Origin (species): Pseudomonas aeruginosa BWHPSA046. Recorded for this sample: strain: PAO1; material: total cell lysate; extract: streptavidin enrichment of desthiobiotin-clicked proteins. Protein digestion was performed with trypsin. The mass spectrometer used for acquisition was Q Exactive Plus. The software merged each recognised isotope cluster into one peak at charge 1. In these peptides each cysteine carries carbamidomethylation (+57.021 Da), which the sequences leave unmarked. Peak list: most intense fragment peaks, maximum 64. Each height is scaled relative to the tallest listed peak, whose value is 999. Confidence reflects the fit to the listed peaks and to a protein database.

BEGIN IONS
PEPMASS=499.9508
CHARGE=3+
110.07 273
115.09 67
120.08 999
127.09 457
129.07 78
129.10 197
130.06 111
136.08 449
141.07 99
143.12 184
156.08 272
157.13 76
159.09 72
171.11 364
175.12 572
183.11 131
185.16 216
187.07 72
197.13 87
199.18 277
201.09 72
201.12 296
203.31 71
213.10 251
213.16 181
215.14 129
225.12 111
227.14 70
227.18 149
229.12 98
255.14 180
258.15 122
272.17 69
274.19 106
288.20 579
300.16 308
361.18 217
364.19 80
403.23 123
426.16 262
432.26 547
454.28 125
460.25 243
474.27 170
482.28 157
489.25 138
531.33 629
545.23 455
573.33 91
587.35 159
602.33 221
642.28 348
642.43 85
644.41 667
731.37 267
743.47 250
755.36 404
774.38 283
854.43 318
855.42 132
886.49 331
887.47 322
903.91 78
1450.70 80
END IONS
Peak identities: 175.12 [y1], 274.19 [y2], 432.26 [y4], 531.33 [y5], 644.41 [y6], 743.47 [y7], 545.23 [b4], 642.28 [b5], 755.36 [b6], 854.43 [b7]
Likeliest peptide: [+43.0058]-TREDPIVIVSAVR (prob. 65%)
Observed mass: 1496.831 Da